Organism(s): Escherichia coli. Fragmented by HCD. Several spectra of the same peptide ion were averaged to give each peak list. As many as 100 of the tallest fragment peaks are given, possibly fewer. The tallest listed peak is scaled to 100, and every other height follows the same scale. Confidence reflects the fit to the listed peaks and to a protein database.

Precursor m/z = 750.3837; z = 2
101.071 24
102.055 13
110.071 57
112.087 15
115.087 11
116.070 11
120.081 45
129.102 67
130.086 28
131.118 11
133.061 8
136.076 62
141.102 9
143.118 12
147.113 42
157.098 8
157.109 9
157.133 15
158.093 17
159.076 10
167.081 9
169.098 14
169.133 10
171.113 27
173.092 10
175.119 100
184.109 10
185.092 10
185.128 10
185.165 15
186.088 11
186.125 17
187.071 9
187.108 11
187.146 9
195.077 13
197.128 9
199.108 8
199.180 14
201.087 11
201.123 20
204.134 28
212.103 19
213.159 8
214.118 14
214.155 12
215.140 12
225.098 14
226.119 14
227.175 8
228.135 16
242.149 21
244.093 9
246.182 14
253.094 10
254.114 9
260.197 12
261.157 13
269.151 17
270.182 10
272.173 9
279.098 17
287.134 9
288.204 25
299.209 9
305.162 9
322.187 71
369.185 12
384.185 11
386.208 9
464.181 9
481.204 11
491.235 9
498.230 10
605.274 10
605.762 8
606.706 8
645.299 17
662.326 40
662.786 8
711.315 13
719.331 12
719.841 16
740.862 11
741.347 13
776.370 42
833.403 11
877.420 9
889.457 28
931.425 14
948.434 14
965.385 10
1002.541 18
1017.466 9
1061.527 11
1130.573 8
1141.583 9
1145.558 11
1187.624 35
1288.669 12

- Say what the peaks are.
  175.12  y(1) +R
322.19  y(2) +F
662.33  y(5) +PQD
776.37  y(6) +N
889.46  y(7) +I
1002.54  y(8) +L
1187.62  y(10) +GQ
1288.67  y(11) +T
212.10  b(2) +NP
498.23  b(5) +TGQ
157.11  y(1)-H2O
158.09  y(1)-NH3
305.16  y(2)-NH3
645.30  y(5)-NH3
195.08  b(2)-NH3
481.20  b(5)-NH3
184.11  a(2)
287.13  int(TGQ)
384.19  int(PTGQ)
101.07  Imm-Q
112.09  Imm-R-NH3
120.08  Imm-F

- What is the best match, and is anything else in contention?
  NPTGQLINPQDFR - 99%

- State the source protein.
  Histidinol-phosphate aminotransferase (hisC, P06986), residues 157 to 169.

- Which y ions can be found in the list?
  y1, y2, y5, y6, y7, y8, y10 and y11.

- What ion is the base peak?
  m/z 175.119 = y(1); the last residue (R), charge 1+.

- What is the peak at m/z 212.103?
  At m/z 212.103 the ion is b(2), which denotes the first 2 residues (NP), charge 1+.